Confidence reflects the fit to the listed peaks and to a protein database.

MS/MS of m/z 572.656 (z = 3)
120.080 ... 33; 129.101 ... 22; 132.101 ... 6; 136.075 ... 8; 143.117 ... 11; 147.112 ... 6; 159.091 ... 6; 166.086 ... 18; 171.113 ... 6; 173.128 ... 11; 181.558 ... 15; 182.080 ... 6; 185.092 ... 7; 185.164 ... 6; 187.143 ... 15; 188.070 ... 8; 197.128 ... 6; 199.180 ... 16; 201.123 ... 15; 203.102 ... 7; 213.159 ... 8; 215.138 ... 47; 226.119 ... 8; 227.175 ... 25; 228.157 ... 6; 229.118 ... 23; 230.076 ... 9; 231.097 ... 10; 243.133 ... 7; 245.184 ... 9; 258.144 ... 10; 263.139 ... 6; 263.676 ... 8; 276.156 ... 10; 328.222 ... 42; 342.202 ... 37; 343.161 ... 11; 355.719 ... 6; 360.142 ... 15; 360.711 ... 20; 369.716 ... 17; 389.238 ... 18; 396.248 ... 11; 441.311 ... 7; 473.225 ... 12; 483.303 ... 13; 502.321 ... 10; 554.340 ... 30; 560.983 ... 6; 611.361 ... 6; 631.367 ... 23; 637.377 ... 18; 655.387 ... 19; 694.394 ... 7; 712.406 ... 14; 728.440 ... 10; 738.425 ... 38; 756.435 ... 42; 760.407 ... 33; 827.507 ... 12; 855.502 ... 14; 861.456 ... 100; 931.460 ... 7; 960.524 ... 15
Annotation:
147.112 → y1
276.156 → y2
389.238 → y3
502.321 → y4
631.367 → y5
760.407 → y6
861.456 → y7
960.524 → y8
483.303 → b4
554.340 → b5
655.387 → b6
756.435 → b7
855.502 → b8
129.101 → y1-H2O
258.144 → y2-H2O
120.080 → b2-NH3++
637.377 → b6-H2O
738.425 → b7-H2O
369.716 → b7-H2O++
728.440 → a7
827.507 → a8
173.128 → internal TV-CO
185.092 → internal TT-H2O
199.180 → internal IL-CO
201.123 → internal TV
203.102 → internal TT
215.138 → internal EI-CO
227.175 → internal IL
231.097 → internal TE
243.133 → internal EI
360.142 → internal TEE
473.225 → internal TEEI
First choice: VRNLATTVTEEILEK (99%)
Molecular formula: C74H130N20O26 | Monoisotopic mass: 1714.9465 Da | Share of listed intensity explained: 65% | Backbone bonds with an ion: 11 of 14 | Protein match: Heterogeneous nuclear ribonucleoprotein R (HNRNPR, O43390) | Protein positions: 345-359 | Observed mass: 1714.946 Da | Peptide ends: one end was not made by the enzyme | Stretches of unproven order: V1-L4

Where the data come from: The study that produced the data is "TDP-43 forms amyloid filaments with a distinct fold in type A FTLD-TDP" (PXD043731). The sample derives from Homo sapiens. The proteins had been digested by chymotrypsin. Mass spectrometer Orbitrap Eclipse, fragmentation HCD.